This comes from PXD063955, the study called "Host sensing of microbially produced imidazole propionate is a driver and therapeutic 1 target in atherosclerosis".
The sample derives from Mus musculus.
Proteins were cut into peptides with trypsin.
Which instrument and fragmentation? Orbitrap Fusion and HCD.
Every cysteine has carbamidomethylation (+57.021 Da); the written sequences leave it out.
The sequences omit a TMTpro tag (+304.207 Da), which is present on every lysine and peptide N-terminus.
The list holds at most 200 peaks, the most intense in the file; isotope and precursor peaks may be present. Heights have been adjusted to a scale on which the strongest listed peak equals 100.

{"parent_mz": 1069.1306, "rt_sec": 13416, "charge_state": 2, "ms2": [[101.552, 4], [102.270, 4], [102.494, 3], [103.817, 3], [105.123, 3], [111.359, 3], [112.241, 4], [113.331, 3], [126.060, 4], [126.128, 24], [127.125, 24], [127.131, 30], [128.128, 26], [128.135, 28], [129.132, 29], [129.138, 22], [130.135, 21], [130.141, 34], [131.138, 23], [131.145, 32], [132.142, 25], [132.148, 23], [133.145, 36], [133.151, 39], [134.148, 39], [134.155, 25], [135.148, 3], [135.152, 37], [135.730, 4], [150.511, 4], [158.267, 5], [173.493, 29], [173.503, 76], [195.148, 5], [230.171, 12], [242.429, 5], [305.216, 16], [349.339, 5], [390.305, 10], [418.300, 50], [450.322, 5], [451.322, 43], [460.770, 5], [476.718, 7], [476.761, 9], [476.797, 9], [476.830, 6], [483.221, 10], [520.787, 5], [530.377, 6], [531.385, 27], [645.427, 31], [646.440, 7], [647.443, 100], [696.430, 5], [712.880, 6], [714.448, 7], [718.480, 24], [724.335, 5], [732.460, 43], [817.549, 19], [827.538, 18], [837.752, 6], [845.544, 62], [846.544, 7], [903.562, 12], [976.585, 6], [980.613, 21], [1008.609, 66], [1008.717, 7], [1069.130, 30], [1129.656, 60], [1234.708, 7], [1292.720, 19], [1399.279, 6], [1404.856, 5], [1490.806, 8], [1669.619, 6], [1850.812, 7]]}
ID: LINSLYPEGQAPVK
Probability: 99%
Runners-up: none in contention
Modifications: only the fixed ones
Matched intensity: 80%
Source protein: Transgelin-2 (Tagln2, Q9WVA4)
Residues: 65-78
Protein's organism: Mus musculus
Measured neutral mass: 2136.247 Da
Residues the ladder does not order: P7-E8, G9-Q10, P12-V13
Peak assignments:
mz,ion
126.128,reporter
127.125,reporter
127.131,reporter
128.128,reporter
128.135,reporter
129.132,reporter
129.138,reporter
130.135,reporter
130.141,reporter
131.138,reporter
131.145,reporter
132.142,reporter
132.148,reporter
133.145,reporter
133.151,reporter
134.148,reporter
134.155,reporter
135.148,reporter
135.152,reporter
305.216,whole tag
390.305,a1
418.300,b1
451.322,y1
483.221,int PEGQA
531.385,b2
645.427,b3
647.443,y3
714.448,b4-H2O
718.480,y4
732.460,b4
817.549,a5
827.538,b5-H2O
845.544,b5
846.544,b5 isotope
903.562,y6
980.613,a6
1008.609,b6
1069.130,parent++
1129.656,y8
1234.708,b8
1292.720,y9